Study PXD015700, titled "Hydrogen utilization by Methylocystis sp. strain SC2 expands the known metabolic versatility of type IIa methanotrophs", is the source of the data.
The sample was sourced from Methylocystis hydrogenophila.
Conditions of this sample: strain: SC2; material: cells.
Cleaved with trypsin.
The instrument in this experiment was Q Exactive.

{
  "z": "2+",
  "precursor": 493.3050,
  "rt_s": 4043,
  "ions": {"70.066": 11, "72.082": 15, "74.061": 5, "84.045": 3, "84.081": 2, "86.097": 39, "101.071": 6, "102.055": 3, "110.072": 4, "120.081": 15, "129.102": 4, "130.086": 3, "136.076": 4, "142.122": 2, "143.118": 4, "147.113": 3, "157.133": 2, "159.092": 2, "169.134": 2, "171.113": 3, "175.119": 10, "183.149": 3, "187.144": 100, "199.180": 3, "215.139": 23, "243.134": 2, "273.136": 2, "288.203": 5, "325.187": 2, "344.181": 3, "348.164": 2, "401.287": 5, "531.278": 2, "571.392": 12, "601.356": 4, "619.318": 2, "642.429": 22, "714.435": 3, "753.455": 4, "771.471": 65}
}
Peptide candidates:
* TIEAGLIIR | 50%
* TIEAGLILR | 50%
The I/L forms fit the peaks equally well.
Peaks accounted for (best match):
a1	74.06
immonium E-H2O	84.05
immonium L/I	86.10
immonium E	102.06
int. GL-CO	143.12
int. GL	171.11
y1	175.12
a2	187.14
b2	215.14
int. IE	243.13
y2	288.20
b3	344.18
y3	401.29
y5	571.39
y6	642.43
y7-H2O	753.46
y7	771.47